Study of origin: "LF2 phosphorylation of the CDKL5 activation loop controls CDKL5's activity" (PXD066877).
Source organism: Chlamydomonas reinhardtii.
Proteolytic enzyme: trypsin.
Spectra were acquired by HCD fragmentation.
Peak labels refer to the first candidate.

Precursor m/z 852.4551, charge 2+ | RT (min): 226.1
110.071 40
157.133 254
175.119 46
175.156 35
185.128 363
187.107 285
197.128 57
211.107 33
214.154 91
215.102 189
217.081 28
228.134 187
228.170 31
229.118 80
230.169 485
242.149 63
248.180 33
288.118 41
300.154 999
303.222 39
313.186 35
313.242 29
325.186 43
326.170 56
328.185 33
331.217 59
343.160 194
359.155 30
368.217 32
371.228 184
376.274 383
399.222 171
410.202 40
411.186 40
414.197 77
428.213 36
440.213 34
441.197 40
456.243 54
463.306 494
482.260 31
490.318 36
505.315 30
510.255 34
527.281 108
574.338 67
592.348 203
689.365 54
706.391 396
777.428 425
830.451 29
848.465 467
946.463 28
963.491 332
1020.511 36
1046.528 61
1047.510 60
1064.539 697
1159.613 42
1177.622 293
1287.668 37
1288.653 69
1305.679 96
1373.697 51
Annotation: 376.274: y1, 463.306: y2, 592.348: y3, 706.391: y4, 777.428: y5, 848.465: y6, 963.491: y7, 1064.539: y8, 1177.622: y9, 1305.679: y10, 185.128: b2, 300.154: b3, 399.222: b4, 527.281: b5, 574.338: y3-H2O, 689.365: y4-NH3, 830.451: y6-H2O, 946.463: y7-NH3, 1046.528: y8-H2O, 1047.510: y8-NH3, 1159.613: y9-H2O, 1287.668: y10-H2O, 1288.653: y10-NH3, 510.255: b5-NH3, 157.133: a2, 371.228: a4, 187.107: int(DV-CO), 214.154: int(QI-CO), 215.102: int(DV), 217.081: int(TD), 228.134: int(VQ), 229.118: int(LD), 242.149: int(QI), 288.118: int(TDA), 328.185: int(LDV), 343.160: int(DVQ), 359.155: int(TDAA), 456.243: int(LDVQ), 230.169: intact tag
Peptide: ALDVQITDAANESK(tmt)
Chance of being right: 99%
Mods: a TMT 6/10/11-plex tag on K14
Molecular formula: C69[13C]4H123N18[15N]O27
Calculated monoisotopic mass: 1702.8940 Da
Precursor error: +0.9 ppm
Bonds covered: 12 of 13
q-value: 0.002
Protein: AAA+ ATPase domain-containing protein (CHLRE_11g476050v5, A0A2K3D8D3)
Position in protein: 279-292
Species: Chlamydomonas reinhardtii